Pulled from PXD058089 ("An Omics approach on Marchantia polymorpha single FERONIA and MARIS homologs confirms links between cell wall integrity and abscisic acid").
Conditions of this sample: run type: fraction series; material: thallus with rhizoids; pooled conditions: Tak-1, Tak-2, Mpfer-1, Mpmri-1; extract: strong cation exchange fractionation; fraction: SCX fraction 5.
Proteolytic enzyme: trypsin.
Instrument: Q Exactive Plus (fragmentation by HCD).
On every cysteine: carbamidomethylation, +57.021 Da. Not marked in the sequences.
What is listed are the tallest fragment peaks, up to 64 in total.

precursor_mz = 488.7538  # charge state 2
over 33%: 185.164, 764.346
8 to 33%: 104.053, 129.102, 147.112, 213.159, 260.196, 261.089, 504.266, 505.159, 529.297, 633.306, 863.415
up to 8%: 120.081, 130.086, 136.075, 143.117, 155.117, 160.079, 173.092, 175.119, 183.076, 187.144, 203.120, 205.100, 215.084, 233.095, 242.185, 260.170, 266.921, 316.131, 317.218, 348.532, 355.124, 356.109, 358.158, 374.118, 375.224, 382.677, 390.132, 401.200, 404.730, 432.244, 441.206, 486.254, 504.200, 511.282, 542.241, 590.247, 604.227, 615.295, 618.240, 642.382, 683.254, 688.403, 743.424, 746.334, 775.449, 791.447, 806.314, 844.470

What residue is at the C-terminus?
K, lysine.

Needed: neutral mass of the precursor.
975.493 Da, which is the difference m/z − 1.00728 multiplied by 2.

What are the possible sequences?
1. LVMEEDLK, confident, 99%

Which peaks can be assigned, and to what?
a2 (185.164), y6 (764.346), b2 (213.159), y2 (260.196), y7 (863.415), int(MEED) (505.159), y5 (633.306), imm. M (104.053), y1 (147.112), y4 (504.266), int(ME) (261.089), y1-H2O (129.102), y3 (375.224), int(ME-CO) (233.095), int(EED) (374.118), int(MEE) (390.132), y1-NH3 (130.086), int(EED-H2O) (356.109), y4-H2O (486.254), y2-H2O (242.185), y6-H2O (746.334), y6 2+ (382.677), y5-H2O (615.295), int(EDL) (358.158)

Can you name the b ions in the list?
b2.

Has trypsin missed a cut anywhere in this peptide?
Count: 0.